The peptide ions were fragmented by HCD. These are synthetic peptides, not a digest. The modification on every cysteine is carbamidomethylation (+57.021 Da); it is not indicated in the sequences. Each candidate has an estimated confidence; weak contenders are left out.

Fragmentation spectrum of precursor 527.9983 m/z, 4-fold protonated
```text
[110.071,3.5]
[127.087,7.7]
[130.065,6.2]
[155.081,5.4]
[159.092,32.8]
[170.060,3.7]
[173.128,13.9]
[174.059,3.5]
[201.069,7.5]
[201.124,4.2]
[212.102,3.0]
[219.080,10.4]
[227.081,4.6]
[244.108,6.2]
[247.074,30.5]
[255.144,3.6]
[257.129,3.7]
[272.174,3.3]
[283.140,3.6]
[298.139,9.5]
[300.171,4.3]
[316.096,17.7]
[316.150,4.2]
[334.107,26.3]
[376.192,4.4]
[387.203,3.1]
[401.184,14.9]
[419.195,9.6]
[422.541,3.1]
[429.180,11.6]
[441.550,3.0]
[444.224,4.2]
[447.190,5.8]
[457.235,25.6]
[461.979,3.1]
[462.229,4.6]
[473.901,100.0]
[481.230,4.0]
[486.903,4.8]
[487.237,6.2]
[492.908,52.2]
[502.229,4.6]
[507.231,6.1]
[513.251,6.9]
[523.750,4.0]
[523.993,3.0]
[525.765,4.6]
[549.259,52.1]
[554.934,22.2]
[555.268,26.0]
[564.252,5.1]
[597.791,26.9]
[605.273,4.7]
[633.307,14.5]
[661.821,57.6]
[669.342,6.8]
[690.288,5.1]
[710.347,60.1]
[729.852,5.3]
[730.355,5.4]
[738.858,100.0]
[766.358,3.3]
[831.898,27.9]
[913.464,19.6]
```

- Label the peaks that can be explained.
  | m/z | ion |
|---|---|
| 110.071 | immonium H |
| 127.087 | int GP-CO |
| 155.081 | int GP |
| 159.092 | immonium W |
| 173.128 | int SL-CO |
| 201.124 | int SL |
| 212.102 | int GPG |
| 219.080 | a2 |
| 244.108 | int WG |
| 247.074 | b2 |
| 257.129 | y4^2 |
| 272.174 | int LW-CO |
| 283.140 | int GPGA |
| 298.139 | int DSL-H2O |
| 300.171 | int LW |
| 316.096 | b3-H2O |
| 316.150 | int DSL |
| 334.107 | b3 |
| 376.192 | y3 |
| 387.203 | int SLW |
| 419.195 | a4 |
| 422.541 | y12^3 |
| 429.180 | b4-H2O |
| 441.550 | y13^3 |
| 444.224 | int SLWG |
| 447.190 | b4 |
| 457.235 | y8^2 |
| 473.901 | y14^3 |
| 492.908 | y15^3 |
| 502.229 | int DSLW |
| 507.231 | int PGAGSH |
| 513.251 | y4 |
| 525.765 | y9^2 |
| 554.934 | y16^3 |
| 555.268 | y16^3 M+1 |
| 597.791 | y11^2 |
| 633.307 | y12^2 |
| 661.821 | y13^2 |
| 669.342 | y6 |
| 690.288 | b6 |
| 710.347 | y14^2 |
| 729.852 | y15-H2O^2 |
| 730.355 | y15-H2O^2 M+1 |
| 738.858 | y15^2 |
| 831.898 | y16^2 |
| 913.464 | y8 |

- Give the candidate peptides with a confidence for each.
  * MDSLWGPGAGSHPFGVHNSR (confidence 99%)

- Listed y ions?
  y3, y4, y6, y8, y9, y11, y12, y13, y14, y15 and y16.

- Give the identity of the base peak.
  m/z 473.901 is labelled y14^3, which refers to the last 14 residues (PGAGSHPFGVHNSR), charge 3+.